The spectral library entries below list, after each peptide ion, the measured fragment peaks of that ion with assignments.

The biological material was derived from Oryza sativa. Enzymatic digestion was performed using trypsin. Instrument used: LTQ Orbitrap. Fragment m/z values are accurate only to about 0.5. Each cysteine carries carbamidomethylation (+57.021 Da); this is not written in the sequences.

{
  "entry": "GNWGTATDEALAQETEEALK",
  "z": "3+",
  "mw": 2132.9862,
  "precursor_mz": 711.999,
  "msms": {"345.6": 6, "460.3": [12, "y4"], "470.8": 9, "474.3": [7, "y8 2+"], "500.5": 6, "501.9": 10, "509.6": 9, "516.2": [7, "b5"], "532.2": 9, "545.1": 6, "558.2": 6, "570.3": [14, "b6-NH3"], "580.3": 6, "585.4": [19, "b12-H2O 2+"], "587.0": 7, "589.5": [13, "y5"], "594.3": [7, "b12 2+"], "601.7": 6, "635.0": 74, "649.2": 19, "651.4": 6, "652.4": 6, "670.7": 13, "672.3": [7, "y6-H2O"], "673.1": 7, "677.1": 6, "678.6": 8, "688.0": 20, "690.4": [33, "y6"], "694.3": 29, "695.7": 6, "700.0": 100, "700.9": 6, "702.8": 6, "742.8": 9, "753.6": 7, "773.3": [11, "b15 2+"], "783.7": 8, "801.0": [13, "y15-H2O 2+"], "809.6": 11, "819.3": [15, "y7"], "828.7": 16, "837.8": [11, "b16 2+"], "854.0": 6, "873.2": 6, "879.8": 28, "888.9": [28, "y17 2+"], "902.1": 6, "920.5": 9, "928.8": 9, "937.8": [48, "b18 2+"], "947.5": [34, "y8"], "952.2": 19, "976.7": 9, "982.1": [7, "y18 2+"], "985.3": [55, "b19-H2O 2+ or b10-H2O"], "986.2": 7, "987.4": 8, "994.3": [81, "b19 2+"], "1003.2": [6, "b10"], "1018.5": [9, "y9"], "1116.4": [13, "b11"], "1131.7": [6, "y10"], "1187.3": 10}
}
Certainty: 99%

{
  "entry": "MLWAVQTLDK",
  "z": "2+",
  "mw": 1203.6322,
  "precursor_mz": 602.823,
  "msms": {"217.3": [14, "a2"], "245.0": [15, "b2 or y2-NH3"], "257.7": 7, "258.5": 7, "262.3": [9, "y2"], "328.2": 8, "385.8": 7, "431.1": [18, "b3"], "433.3": 5, "440.1": 4, "472.2": 14, "474.3": [4, "a4"], "476.3": [8, "y4"], "480.8": [38, "y8 2+"], "481.7": 5, "488.8": 4, "502.2": [29, "b4"], "510.3": 12, "517.6": 5, "525.1": 7, "525.8": 4, "527.9": 8, "528.7": 6, "536.8": 22, "540.4": 4, "545.7": 6, "546.6": 5, "547.2": 5, "557.5": 7, "562.7": 4, "563.5": 8, "573.2": [18, "a5"], "577.3": 5, "578.5": 4, "579.3": 7, "584.0": 4, "584.8": 10, "585.7": 6, "586.4": 6, "587.4": [10, "y5-NH3"], "593.4": 6, "594.1": [9, "precursor-H2O 2+"], "641.2": 8, "642.0": 6, "675.6": 6, "676.5": 5, "703.5": [41, "y6"], "729.3": [8, "b6"], "764.7": 9, "774.5": [49, "y7"], "789.4": 5, "797.4": 5, "798.2": 6, "875.4": 7, "876.5": 15, "943.4": [24, "b8"], "960.4": [100, "y8"], "975.4": 6, "989.4": 12, "1054.4": 4, "1058.0": 7, "1071.6": 4, "1072.6": 11, "1073.8": 6}
}
Certainty: 99%

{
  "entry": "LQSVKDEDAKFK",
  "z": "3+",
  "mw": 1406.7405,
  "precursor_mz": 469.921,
  "msms": {"164.1": 5, "175.2": 3, "208.2": 2, "209.2": 16, "225.1": [6, "b2-NH3"], "237.1": 29, "238.2": 4, "242.2": [8, "b2"], "247.2": 4, "294.1": 1, "304.9": 2, "318.3": 10, "319.3": 2, "336.3": [5, "b6 2+"], "360.4": 6, "361.4": 2, "369.2": [4, "y6 2+"], "391.9": 2, "396.3": 4, "420.5": 2, "426.3": 2, "426.9": 2, "432.4": 3, "434.4": 4, "435.2": 2, "446.4": 2, "448.6": 1, "449.3": 3, "451.6": 2, "452.5": 10, "456.0": 3, "458.3": [52, "b8 2+"], "460.7": 9, "461.3": 4, "481.9": 2, "489.4": 2, "490.8": [5, "y8 2+"], "493.3": [3, "y4"], "533.5": 4, "540.3": [3, "y9 2+"], "568.5": 3, "574.8": [11, "y10-H2O 2+"], "575.6": 4, "577.4": 2, "584.0": [100, "y10 2+"], "590.0": 2, "599.2": 1, "602.4": 15, "603.5": 6, "616.3": 2, "630.0": 5, "639.2": [11, "y11-H2O 2+ or y11-NH3 2+"], "640.3": 4, "648.0": [10, "y11 2+"], "651.9": 2, "652.6": 3, "653.4": 2, "671.4": [2, "b6"], "701.5": 70, "702.5": 28, "703.4": 3, "800.5": [9, "b7"], "801.6": 6, "915.5": 2}
}
Certainty: 99%